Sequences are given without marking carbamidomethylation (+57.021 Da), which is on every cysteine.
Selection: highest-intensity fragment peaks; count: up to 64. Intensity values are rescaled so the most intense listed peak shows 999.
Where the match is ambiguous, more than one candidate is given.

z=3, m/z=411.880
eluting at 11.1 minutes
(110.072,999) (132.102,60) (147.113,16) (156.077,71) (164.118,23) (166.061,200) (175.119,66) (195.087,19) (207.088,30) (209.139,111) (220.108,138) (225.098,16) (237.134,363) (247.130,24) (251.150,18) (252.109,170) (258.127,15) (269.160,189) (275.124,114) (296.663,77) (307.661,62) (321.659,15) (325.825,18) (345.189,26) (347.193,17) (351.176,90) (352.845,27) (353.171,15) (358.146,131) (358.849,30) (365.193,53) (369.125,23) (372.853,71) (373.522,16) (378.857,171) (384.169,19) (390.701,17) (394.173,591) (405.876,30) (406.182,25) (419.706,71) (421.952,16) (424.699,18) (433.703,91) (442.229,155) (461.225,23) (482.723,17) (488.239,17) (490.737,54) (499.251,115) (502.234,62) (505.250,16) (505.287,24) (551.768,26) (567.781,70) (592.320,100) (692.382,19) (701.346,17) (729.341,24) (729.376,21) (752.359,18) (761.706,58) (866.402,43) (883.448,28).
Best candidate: VHNPGHSHVHL [99%]
Modified residues: none | Molecular formula: C54H80N20O14 | Calculated monoisotopic mass: 1232.6163 Da | Cleavages seen: 9 of 10 | Neutral mass: 1232.618 Da | Residues the ladder does not order: P4-G5
Explained peaks: 132.102 = y(1) +L | 269.160 = y(2) +H | 505.287 = y(4) +HV | 592.320 = y(5) +S | 296.663 = y(5)^2+ | 729.376 = y(6) +H | 365.193 = y(6)^2+ | 883.448 = y(8) +PG | 442.229 = y(8)^2+ | 499.251 = y(9)^2+ +N | 567.781 = y(10)^2+ +H | 378.857 = y(10)^3+ | 237.134 = b(2) +VH | 351.176 = b(3) +N | 505.250 = b(5) +PG | 321.659 = b(6)^2+ +H | 729.341 = b(7) +S | 866.402 = b(8) +H | 433.703 = b(8)^2+ | 551.768 = b(10)^2+ +VH | 251.150 = y(2)-H2O | 490.737 = y(9)-NH3^2+ | 424.699 = b(8)-H2O^2+ | 209.139 = a(2) | 701.346 = a(7) | 405.876 = prec-H2O^3+ | 195.087 = internal GH | 207.088 = internal HS-H2O | 225.098 = internal HS | 252.109 = internal HN | 406.182 = internal HNPG | 461.225 = internal HSHV | 110.072 = imm(H)

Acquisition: Sample organism: Homo sapiens. Recorded for this sample: strain: U2OS; material: cells; extract: SUMO-modified peptides enriched; method: Q Exactive HF, fractionated; fraction: fraction 3. Fragmentation | HCD.